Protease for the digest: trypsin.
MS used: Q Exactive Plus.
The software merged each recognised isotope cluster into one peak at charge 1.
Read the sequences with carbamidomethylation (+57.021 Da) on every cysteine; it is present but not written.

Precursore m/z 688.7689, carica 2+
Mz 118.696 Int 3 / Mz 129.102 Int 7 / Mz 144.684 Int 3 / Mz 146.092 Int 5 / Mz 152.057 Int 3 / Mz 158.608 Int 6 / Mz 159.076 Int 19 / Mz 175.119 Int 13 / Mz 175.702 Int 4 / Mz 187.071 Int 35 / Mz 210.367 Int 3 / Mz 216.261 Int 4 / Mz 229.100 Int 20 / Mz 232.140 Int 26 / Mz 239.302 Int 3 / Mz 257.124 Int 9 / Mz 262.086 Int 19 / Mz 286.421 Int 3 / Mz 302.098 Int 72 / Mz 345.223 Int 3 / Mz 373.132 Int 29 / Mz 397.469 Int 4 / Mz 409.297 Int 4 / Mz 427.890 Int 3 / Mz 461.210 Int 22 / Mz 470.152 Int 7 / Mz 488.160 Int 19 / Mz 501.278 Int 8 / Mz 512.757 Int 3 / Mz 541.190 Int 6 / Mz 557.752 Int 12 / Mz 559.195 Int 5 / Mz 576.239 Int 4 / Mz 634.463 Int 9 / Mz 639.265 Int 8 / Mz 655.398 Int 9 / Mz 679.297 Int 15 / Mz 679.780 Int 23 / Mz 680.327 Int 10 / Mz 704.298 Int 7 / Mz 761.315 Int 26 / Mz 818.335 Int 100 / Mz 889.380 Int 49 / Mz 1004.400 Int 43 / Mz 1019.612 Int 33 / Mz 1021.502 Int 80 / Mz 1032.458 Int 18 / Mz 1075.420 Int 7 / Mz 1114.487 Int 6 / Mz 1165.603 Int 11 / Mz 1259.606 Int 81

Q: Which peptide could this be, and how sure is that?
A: DADADAGGGADGGDGR - confident

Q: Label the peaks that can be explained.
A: 159.08 [a2], 175.12 [y1], 187.07 [b2], 232.14 [y2], 302.10 [b3], 373.13 [b4], 461.21 [y5], 470.15 [b5-H2O], 488.16 [b5], 541.19 [b6-H2O], 559.20 [b6], 576.24 [y6], 704.30 [y8], 761.32 [y9], 818.34 [y10], 889.38 [y11], 1004.40 [y12], 1075.42 [y13]

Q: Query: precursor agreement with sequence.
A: That is an error of -0.3 ppm, since the calculated m/z is 688.7691.

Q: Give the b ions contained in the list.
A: b2, b3, b4, b5 and b6.